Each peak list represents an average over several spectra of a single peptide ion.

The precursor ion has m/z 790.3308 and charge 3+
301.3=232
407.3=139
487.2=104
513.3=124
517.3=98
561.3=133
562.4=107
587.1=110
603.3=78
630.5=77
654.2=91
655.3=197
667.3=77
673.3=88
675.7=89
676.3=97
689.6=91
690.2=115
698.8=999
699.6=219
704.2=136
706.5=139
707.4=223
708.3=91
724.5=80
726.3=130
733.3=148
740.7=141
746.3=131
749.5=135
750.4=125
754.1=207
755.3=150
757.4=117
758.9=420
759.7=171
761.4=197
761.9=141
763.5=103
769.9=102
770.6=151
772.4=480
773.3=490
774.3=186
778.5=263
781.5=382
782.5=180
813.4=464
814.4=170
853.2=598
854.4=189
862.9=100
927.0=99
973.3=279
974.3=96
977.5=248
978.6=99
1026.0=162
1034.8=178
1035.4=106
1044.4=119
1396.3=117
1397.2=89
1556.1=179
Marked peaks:
* 301.3 = y3
* 407.3 = y8^2+
* 487.2 = y9^2+
* 517.3 = y5
* 587.1 = y11^2+
* 630.5 = y12^2+
* 654.2 = b11-18^2+
* 667.3 = b5
* 698.8 = b12^2+
* 758.9 = y14^2+
* 769.9 = b13-18^2+
* 813.4 = y8
* 814.4 = y8 isotope
* 853.2 = b7
* 862.9 = b15^2+
* 927.0 = b16^2+
* 973.3 = y9
* 974.3 = y9 isotope
* 977.5 = b17^2+
* 1026.0 = b18-18^2+
* 1034.8 = b18^2+
* 1044.4 = y10
* 1396.3 = b12
* 1397.2 = b12 isotope
Suggested sequence: C[+39.9949]LLC[+57.0215]HDAPC[+57.0215]SQAC[+57.0215]PAQTDPGK
Match confidence: secure, 99%
Calculated monoisotopic mass: 2367.9705 Da; Backbone bonds with an ion: 11 of 20; Protein match: NAD-dependent dihydropyrimidine dehydrogenase subunit PreT (preT, P76440); Stretches of unproven order: C1-H5, D6-A7, P8-C9, P14-A15, P19-K21

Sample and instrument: Sample organism: Escherichia coli. Fragmented by CID. The fragment scans are low resolution (about ±0.5 m/z).